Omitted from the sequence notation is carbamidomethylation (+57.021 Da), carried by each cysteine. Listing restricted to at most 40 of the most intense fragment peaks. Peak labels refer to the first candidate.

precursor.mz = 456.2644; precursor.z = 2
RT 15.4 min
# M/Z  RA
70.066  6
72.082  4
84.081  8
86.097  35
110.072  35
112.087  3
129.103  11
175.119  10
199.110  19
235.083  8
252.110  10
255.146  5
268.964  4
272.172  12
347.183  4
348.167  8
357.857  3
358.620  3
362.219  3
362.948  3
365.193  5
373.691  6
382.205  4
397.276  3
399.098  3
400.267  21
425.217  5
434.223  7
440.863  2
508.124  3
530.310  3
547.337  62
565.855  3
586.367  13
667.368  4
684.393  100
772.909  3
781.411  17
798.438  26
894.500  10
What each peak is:
y5: 684.393
y4: 547.337
H immonium: 110.072
L/I immonium: 86.097
y6: 798.438
y3: 400.267
y6-NH3: 781.411
y2: 272.172
internal-NH: 252.110
y1: 175.119
K-NH3 immonium: 84.081
b3-NH3: 348.167
P immonium: 70.066
y2-NH3: 255.146
b3: 365.193
y5-NH3: 667.368
b3-H2O: 347.183
y4-NH3: 530.310
R-NH3 immonium: 112.087
First choice: INHFKPR
ID confidence: 0.99
Mods: none | Molecular formula: C42H66N14O9 | Intensity explained: 76% | Cleavages seen: 6 of 6

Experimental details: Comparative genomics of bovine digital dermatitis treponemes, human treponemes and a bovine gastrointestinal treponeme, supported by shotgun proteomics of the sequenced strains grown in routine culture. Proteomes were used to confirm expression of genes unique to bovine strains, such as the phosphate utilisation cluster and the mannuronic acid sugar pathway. Experimental condition: organism: Treponema phagedenis; material: cell pellet. The protein sample was treated with trypsin for digestion. Acquisition instrument: Q Exactive.